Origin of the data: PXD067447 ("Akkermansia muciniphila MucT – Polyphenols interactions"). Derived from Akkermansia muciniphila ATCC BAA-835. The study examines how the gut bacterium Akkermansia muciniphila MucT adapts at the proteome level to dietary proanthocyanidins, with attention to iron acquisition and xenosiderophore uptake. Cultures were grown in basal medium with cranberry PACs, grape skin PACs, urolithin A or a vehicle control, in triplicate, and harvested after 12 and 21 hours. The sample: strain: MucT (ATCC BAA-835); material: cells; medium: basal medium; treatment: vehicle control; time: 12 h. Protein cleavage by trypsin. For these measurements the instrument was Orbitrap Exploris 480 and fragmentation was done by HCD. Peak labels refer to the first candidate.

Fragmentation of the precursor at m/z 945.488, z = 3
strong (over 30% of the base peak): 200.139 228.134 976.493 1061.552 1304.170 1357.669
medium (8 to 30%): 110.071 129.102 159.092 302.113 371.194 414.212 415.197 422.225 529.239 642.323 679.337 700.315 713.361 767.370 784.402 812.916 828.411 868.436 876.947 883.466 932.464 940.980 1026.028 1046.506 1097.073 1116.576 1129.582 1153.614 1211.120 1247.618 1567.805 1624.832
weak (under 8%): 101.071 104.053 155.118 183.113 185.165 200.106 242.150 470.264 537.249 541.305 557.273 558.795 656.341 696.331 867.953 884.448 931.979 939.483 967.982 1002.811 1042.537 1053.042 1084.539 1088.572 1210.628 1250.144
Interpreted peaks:
y4+	422.225
y5+ +D	537.249
y6+ +Y	700.315
y7+ +K	828.411
y9+ +TL	1042.537
y10+ +S	1129.582
y12+ +PM	1357.669
y12++	679.337
y14+ +PL	1567.805
y15+ +G	1624.832
y15++	812.916
y16++ +Q	876.947
y17++ +Q	940.980
y18++ +A	976.493
y19++ +V	1026.028
y20++ +A	1061.552
y21++ +A	1097.073
y22++ +L	1153.614
y23++ +D	1211.120
y24++ +W	1304.170
b2+ +NI	228.134
b3+ +W	414.212
b4+ +D	529.239
b5+ +L	642.323
b6+ +A	713.361
b7+ +A	784.402
b8+ +V	883.466
b11+ +AQQ	1210.628
y1-H2O+	129.102
y3-H2O++	159.092
y16-H2O++	867.953
y16-NH3++	868.436
y17-H2O++	931.979
y17-NH3++	932.464
y18-NH3++	967.982
y20-NH3++	1053.042
b6-NH3+	696.331
b7-NH3+	767.370
a2+	200.139
parent-H2O+++	939.483
internal AAV	242.150
internal WD	302.113
internal DLAA	371.194
internal IWD	415.197
imm Q	101.071
imm M	104.053
Best candidate: NIWDLAAVAQQGPLPMSTLKYDSSTK
Confidence: confident
Calculated monoisotopic mass: 2833.4320 Da
Matched intensity: 86%
Bond coverage: 18 of 25
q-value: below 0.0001
Source protein: Uncharacterized protein (Amuc_0476, B2UNU4)
Species: Akkermansia muciniphila
Measured neutral mass: 2833.442 Da
Stretches of unproven order: N1-I2, P13-L14, P15-M16, T18-L19, S23-K26